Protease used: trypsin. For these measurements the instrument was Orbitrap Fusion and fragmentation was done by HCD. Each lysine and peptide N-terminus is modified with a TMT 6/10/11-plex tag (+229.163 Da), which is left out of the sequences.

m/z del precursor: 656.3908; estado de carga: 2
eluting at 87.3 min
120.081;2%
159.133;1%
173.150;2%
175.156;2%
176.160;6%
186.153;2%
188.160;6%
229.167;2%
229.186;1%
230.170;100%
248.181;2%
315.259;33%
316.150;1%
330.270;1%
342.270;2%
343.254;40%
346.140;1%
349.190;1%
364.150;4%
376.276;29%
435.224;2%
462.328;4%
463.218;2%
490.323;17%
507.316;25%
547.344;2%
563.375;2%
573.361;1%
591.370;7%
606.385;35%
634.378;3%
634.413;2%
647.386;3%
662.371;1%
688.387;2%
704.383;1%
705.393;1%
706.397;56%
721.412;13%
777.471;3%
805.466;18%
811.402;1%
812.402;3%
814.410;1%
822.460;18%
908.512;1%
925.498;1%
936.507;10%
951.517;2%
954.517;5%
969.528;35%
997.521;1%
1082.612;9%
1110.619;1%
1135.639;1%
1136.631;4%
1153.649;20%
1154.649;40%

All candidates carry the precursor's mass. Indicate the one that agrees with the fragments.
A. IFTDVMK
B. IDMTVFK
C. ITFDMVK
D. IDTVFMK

A, peptide IFTDVMK. Matching the b and y ions to the spectrum gives 12 for A, 4 for B, 8 for C and 6 for D.

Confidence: 0.99
Annotation:
376.276,y1
507.316,y2
606.385,y3
721.412,y4
822.460,y5
969.528,y6
343.254,b1
490.323,b2
591.370,b3
706.397,b4
805.466,b5
936.507,b6
704.383,y4-NH3
951.517,y6-H2O
573.361,b3-H2O
688.387,b4-H2O
315.259,a1
462.328,a2
563.375,a3
777.471,a5
908.512,a6
647.386,p-H2O++
316.150,int(TDV)
346.140,int(FTD-H2O)
364.150,int(FTD)
463.218,int(FTDV)
120.081,F immonium
230.170,cleaved tag